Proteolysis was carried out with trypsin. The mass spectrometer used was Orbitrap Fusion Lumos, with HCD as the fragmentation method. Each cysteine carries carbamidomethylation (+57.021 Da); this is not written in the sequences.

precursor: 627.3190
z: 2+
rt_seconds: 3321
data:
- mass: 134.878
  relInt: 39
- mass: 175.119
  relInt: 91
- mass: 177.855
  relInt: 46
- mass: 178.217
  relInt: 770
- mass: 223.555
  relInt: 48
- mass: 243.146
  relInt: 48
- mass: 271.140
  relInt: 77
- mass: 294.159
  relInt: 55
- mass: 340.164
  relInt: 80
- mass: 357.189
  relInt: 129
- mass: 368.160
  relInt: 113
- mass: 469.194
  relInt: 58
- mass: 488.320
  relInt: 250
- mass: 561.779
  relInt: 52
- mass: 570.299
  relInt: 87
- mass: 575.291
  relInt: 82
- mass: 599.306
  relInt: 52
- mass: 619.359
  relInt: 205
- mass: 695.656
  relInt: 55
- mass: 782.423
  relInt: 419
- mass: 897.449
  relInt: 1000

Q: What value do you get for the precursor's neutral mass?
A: 1252.623 Da, the result of (m/z minus 1.00728) times 2.

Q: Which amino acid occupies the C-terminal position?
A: R (arginine).

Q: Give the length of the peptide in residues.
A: 9 amino acid residues.

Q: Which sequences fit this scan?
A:
#1 NK[GG]DYMSIIR | secure

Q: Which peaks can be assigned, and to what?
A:
175.119	y1
340.164	b2-NH3
357.189	b2
488.320	y4
561.779	y8-NH3^2
570.299	y8^2
619.359	y5
782.423	y6
897.449	y7

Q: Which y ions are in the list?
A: y1, y4, y5, y6, y7 and y8.

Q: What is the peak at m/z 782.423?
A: Peak m/z 782.423 -> y6: the last 6 residues (YMSIIR), charge 1+.

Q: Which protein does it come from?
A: Bifunctional UDP-N-acetylglucosamine 2-epimerase/N-acetylmannosamine kinase (GNE, Q9Y223), residues 194 to 202.

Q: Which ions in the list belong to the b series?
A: b2.